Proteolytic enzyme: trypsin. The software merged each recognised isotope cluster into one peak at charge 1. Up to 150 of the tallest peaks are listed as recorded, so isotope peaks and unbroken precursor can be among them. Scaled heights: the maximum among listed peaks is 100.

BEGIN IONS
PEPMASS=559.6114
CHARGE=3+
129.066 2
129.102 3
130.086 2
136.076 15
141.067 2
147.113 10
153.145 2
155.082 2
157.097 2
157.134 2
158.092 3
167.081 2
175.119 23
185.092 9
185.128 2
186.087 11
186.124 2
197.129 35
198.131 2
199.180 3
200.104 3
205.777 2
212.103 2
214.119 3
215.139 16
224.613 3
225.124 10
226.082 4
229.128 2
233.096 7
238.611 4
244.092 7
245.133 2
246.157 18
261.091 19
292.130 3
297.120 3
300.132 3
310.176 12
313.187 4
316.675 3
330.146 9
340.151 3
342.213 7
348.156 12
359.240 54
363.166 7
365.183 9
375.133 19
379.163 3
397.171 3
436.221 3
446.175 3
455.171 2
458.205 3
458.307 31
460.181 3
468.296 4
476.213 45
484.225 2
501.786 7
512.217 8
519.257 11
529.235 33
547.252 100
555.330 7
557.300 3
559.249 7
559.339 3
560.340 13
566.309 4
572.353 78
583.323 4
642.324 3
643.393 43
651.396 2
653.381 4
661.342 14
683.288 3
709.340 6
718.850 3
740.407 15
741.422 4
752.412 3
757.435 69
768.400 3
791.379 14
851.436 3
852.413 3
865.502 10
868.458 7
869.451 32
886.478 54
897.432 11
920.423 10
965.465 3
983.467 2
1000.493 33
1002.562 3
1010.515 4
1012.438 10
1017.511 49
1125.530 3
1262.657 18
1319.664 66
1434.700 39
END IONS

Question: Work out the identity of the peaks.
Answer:
129.10: y1-H2O
130.09: y1-NH3
136.08: Imm-Y
147.11: y1
215.14: a2
225.12: b2-H2O
310.18: y2
340.15: b3-H2O
397.17: b4-H2O
501.79: y8(2+)
557.30: y9-H2O(2+)
566.31: y9(2+)
709.34: y12-NH3(2+)
752.41: y6
865.50: y7
1002.56: y8
1262.66: y10
1319.66: y11
1434.70: y12

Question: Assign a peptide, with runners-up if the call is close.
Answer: ELDGMEHLTDLLYK
Conf.: 0.99
Runners-up: none